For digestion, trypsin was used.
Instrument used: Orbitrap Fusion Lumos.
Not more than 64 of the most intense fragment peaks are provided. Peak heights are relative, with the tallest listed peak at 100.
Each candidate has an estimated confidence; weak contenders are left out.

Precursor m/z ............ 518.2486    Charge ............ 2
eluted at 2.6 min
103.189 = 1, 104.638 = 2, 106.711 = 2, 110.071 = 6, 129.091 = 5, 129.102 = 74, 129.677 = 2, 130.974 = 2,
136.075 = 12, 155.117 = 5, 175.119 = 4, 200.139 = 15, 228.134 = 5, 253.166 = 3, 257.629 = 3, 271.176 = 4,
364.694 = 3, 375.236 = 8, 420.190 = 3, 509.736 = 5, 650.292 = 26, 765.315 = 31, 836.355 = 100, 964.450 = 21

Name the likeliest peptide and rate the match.
1) AKADC[Carbamidomethyl]DISR - very high, 99%

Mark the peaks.
y1 = 175.119, b2 = 200.139, b3-H2O = 253.166, b3 = 271.176, y3 = 375.236, parent-NH3²⁺ = 509.736, y5 = 650.292, y6 = 765.315, y7 = 836.355, y8 = 964.450

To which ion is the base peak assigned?
m/z 836.355 represents y7, namely the last 7 residues (ADCDISR), charge 1+.

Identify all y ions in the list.
y1, y3, y5, y6, y7 and y8.